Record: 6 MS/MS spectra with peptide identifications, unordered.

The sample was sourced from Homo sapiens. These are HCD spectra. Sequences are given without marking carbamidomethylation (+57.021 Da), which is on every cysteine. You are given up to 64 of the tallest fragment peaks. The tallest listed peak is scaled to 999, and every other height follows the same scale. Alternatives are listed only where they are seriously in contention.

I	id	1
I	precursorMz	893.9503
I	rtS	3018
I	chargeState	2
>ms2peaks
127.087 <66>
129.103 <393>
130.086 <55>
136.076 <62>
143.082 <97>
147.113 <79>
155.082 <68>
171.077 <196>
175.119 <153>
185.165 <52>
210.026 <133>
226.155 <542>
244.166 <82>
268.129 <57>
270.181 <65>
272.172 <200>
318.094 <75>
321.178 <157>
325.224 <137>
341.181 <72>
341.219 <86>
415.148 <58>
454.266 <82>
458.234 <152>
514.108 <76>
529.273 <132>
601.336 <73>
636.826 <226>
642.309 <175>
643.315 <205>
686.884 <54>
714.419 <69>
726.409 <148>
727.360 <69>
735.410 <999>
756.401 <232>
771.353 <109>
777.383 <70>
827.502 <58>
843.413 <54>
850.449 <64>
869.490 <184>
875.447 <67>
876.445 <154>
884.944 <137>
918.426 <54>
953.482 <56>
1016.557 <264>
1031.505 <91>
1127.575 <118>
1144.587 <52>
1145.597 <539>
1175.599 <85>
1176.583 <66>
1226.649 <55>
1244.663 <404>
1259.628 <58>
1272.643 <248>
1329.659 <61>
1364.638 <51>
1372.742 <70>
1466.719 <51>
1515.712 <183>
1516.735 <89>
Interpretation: SDDPKVEFLLNAHSSK
Assignment confidence: 0.99
PTMs: none; Precursor error: -2.1 ppm; Residues the ladder does not order: S1-D3
Peaks accounted for: 147.113 (y1), 321.178 (y3), 458.234 (y4), 529.273 (y5), 643.315 (y6), 756.401 (y7), 869.490 (y8), 1016.557 (y9), 1145.597 (y10), 1244.663 (y11), 686.884 (y12++), 735.410 (y13++), 318.094 (b3), 415.148 (b4), 642.309 (b6), 771.353 (b7), 918.426 (b8), 1031.505 (b9), 1144.587 (b10), 1329.659 (b12), 1466.719 (b13), 777.383 (b14++), 129.103 (y1-H2O), 130.086 (y1-NH3), 1226.649 (y11-H2O), 726.409 (y13-H2O++), 884.944 (parent-H2O++), 226.155 (int(PK)), 325.224 (int(PKV)), 341.181 (int(DPK)), 341.219 (int(LLN)), 454.266 (int(PKVE)), 601.336 (int(PKVEF)), 714.419 (int(PKVEFL))

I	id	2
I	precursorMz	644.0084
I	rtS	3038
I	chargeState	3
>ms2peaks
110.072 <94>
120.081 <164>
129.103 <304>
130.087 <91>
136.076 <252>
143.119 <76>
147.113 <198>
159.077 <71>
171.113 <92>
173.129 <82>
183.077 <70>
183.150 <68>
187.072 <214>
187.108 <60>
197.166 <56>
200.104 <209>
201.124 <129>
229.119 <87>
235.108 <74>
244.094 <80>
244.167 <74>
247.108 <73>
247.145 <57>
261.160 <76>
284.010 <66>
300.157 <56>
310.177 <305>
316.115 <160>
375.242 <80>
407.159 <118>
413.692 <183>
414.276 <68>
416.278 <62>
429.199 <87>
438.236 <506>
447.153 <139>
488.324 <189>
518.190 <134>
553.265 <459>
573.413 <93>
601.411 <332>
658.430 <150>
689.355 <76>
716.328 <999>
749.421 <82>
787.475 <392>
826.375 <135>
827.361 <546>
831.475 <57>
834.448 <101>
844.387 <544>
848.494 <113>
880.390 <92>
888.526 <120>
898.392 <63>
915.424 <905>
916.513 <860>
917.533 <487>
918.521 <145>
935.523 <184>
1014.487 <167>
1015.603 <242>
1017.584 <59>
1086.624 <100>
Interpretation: KVFLLGEEVAQYDGAYK
Assignment confidence: 0.99
PTMs: none; Precursor error: +7.8 ppm; Residues the ladder does not order: K1-F3, G14-A15
Peaks accounted for: 147.113 (y1), 310.177 (y2), 438.236 (y4), 553.265 (y5), 716.328 (y6), 844.387 (y7), 915.424 (y8), 1014.487 (y9), 375.242 (b3), 488.324 (b4), 601.411 (b5), 658.430 (b6), 787.475 (b7), 916.513 (b8), 1086.624 (b10), 129.103 (y1-H2O), 130.087 (y1-NH3), 826.375 (y7-H2O), 827.361 (y7-NH3), 413.692 (y7-H2O++), 898.392 (y8-NH3), 573.413 (a5), 888.526 (a8), 143.119 (int(LG-CO)), 159.077 (int(GE-CO)), 171.113 (int(LG)), 187.072 (int(GE)), 200.104 (int(AQ)), 201.124 (int(EV-CO)), 229.119 (int(EV)), 235.108 (int(AY)), 244.094 (int(DGA)), 247.145 (int(VF)), 261.160 (int(FL)), 300.157 (int(LGE)), 316.115 (int(GEE)), 407.159 (int(QYD)), 429.199 (int(LGEE)), 120.081 (imm F), 136.076 (imm Y)

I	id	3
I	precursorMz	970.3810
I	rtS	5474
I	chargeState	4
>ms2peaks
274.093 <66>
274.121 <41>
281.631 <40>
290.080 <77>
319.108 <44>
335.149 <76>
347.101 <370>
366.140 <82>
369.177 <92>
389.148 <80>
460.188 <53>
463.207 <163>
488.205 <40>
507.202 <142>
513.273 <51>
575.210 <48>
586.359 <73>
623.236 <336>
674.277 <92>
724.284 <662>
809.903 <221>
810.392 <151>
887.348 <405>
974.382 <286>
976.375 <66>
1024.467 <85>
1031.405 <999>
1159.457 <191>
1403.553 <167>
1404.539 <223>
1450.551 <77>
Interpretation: [Acetyl]-RGECIDVDECEKNPCAGGECINNQGSYTCQCR
Assignment confidence: 0.90
PTMs: acetylation on the N-terminus; Precursor error: -8.5 ppm; Residues the ladder does not order: R1-N23, C31-R32
Peaks accounted for: 335.149 (y2), 463.207 (y3), 623.236 (y4), 724.284 (y5), 887.348 (y6), 974.382 (y7), 1031.405 (y8), 1159.457 (y9), 507.202 (y8-H2O++), 274.121 (int(CI)), 290.080 (int(EC)), 347.101 (int(GEC)), 389.148 (int(CID)), 460.188 (int(GECI))

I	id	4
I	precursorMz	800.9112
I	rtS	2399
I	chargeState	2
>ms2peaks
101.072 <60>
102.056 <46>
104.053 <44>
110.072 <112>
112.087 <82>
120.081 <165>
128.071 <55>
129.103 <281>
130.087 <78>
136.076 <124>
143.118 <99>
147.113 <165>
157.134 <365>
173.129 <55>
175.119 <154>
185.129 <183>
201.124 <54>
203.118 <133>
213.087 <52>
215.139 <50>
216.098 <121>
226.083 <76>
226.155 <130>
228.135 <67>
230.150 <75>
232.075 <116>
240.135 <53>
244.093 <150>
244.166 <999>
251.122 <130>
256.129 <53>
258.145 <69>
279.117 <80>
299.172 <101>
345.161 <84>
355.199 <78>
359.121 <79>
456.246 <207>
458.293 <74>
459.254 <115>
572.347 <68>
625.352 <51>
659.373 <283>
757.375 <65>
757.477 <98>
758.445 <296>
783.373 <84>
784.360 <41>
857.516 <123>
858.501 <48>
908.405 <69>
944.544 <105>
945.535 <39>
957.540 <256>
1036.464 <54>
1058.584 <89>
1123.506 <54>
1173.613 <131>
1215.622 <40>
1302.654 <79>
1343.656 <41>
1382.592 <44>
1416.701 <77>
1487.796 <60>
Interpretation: AINEDNSVVSLSQPK
Assignment confidence: 0.99
PTMs: none; Precursor error: -1.6 ppm; Residues the ladder does not order: A1-I2, S12-Q13
Peaks accounted for: 147.113 (y1), 244.166 (y2), 459.254 (y4), 572.347 (y5), 659.373 (y6), 758.445 (y7), 857.516 (y8), 944.544 (y9), 1058.584 (y10), 1173.613 (y11), 1302.654 (y12), 1416.701 (y13), 185.129 (b2), 299.172 (b3), 129.103 (y1-H2O), 130.087 (y1-NH3), 226.155 (y2-H2O), 355.199 (y3-NH3), 157.134 (a2), 173.129 (int(SL-CO)), 201.124 (int(SL)), 216.098 (int(SQ)), 226.083 (int(NE-H2O)), 228.135 (int(IN)), 244.093 (int(NE)), 359.121 (int(NED)), 101.072 (imm Q), 102.056 (imm E)

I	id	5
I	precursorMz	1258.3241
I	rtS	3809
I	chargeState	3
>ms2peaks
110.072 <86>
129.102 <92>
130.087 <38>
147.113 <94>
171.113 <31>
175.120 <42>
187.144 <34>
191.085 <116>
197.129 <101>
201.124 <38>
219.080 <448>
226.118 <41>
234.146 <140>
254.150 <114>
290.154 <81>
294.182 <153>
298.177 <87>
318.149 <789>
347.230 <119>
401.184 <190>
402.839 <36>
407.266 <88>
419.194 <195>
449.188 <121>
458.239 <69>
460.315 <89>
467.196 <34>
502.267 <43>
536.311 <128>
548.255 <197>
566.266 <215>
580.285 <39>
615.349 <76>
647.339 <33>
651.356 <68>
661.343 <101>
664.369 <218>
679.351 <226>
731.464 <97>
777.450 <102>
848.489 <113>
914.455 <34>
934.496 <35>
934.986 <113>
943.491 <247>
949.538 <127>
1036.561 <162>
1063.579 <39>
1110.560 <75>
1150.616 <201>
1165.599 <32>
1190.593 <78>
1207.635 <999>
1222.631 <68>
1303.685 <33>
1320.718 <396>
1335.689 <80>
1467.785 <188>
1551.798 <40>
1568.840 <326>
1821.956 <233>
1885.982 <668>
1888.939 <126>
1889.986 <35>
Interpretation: [Carbamyl]-PNNVKTAVCDIPPRGLKMAVTFIGNSTAIQELFK
Assignment confidence: 0.90
PTMs: carbamylation on the N-terminus; Precursor error: -7.9 ppm; Residues the ladder does not order: P1-V20
Peaks accounted for: 147.113 (y1), 294.182 (y2), 407.266 (y3), 536.311 (y4), 664.369 (y5), 777.450 (y6), 848.489 (y7), 949.538 (y8), 1036.561 (y9), 1150.616 (y10), 1207.635 (y11), 1320.718 (y12), 1467.785 (y13), 1568.840 (y14), 129.102 (y1-H2O), 130.087 (y1-NH3), 647.339 (y5-NH3), 1303.685 (y12-NH3), 1551.798 (y14-NH3), 679.351 (b6-H2O), 171.113 (int(AV)), 201.124 (int(VT))

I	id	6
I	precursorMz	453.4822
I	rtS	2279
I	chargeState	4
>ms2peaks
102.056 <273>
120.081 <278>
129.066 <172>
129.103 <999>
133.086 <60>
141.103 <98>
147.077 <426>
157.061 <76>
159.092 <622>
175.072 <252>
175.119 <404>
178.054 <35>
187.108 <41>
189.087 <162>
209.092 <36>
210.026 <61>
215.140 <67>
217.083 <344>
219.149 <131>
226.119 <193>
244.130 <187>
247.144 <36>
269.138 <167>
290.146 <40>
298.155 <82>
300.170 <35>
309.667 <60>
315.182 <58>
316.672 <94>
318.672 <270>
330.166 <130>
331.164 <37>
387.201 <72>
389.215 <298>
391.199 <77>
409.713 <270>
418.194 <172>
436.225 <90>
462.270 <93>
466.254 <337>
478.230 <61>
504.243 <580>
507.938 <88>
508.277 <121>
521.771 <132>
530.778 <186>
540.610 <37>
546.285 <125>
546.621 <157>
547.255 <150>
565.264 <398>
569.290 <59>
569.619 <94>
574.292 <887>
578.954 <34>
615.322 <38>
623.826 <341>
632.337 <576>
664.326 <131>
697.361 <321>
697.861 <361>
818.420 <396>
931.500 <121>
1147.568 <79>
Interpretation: SSDKFVSELWKDVDR
Assignment confidence: 0.99
PTMs: none; Precursor error: +5.5 ppm; Residues the ladder does not order: none
Peaks accounted for: 175.119 (y1), 290.146 (y2), 389.215 (y3), 504.243 (y4), 632.337 (y5), 316.672 (y5++), 818.420 (y6), 409.713 (y6++), 931.500 (y7), 466.254 (y7++), 530.778 (y8++), 1147.568 (y9), 574.292 (y9++), 623.826 (y10++), 697.361 (y11++), 507.938 (y12+++), 546.285 (y13+++), 175.072 (b2), 418.194 (b4), 565.264 (b5), 664.326 (b6), 521.771 (y8-H2O++), 157.061 (b2-H2O), 547.255 (b5-H2O), 147.077 (a2), 187.108 (int(VS)), 189.087 (int(SE-CO)), 217.083 (int(SE)), 219.149 (int(FV-CO)), 244.130 (int(DK)), 247.144 (int(FV)), 300.170 (int(LW)), 315.182 (int(WK)), 330.166 (int(SEL)), 331.164 (int(SDK)), 391.199 (int(DKF)), 462.270 (int(KFVS)), 478.230 (int(SDKF)), 102.056 (imm E), 120.081 (imm F), 159.092 (imm W), 508.277 (y12+++ iso1), 546.621 (y13+++ iso1), 697.861 (y11++ iso1)